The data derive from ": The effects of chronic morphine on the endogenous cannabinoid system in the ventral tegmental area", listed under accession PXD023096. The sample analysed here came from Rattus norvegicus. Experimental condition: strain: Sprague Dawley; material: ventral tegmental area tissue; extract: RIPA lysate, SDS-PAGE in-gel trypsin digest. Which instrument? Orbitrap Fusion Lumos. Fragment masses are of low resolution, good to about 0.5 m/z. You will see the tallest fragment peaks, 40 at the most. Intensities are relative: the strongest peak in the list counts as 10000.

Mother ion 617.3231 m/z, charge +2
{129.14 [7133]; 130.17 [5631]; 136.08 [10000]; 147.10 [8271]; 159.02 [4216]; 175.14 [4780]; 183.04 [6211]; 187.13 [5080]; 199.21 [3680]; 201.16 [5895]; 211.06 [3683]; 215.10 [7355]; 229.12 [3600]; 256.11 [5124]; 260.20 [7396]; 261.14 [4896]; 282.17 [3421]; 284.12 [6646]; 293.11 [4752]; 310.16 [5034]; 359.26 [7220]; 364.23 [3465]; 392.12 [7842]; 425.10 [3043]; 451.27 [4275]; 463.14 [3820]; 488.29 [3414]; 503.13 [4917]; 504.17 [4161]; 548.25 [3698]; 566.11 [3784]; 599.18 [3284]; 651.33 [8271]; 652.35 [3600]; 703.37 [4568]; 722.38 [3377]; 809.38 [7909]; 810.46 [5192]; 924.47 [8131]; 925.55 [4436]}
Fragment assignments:
m/z 136.08: immonium Y
m/z 147.10: y1
m/z 651.33: y5
m/z 924.47: y8
m/z 809.38: y7
m/z 260.20: y2
m/z 359.26: y3
m/z 129.14: y1-H2O
m/z 183.04: a2
m/z 810.46: y7 isotope
m/z 310.16: b3
m/z 293.11: b3-NH3
m/z 925.55: y8 isotope
m/z 211.06: b2
m/z 652.35: y5 isotope
m/z 282.17: a3
m/z 488.29: y4
m/z 722.38: y6
m/z 425.10: b4
Candidate sequences:
- (-nh3)-QVVDSAYEVIK	0.99
Modified residues: ammonia loss on the N-terminus | Calculated monoisotopic mass: 1232.6289 Da | Bonds covered: 9 of 10 | Source protein: L-lactate dehydrogenase A chain (Ldha, P04642) | Order not fixed by the main ion series: Q1-V2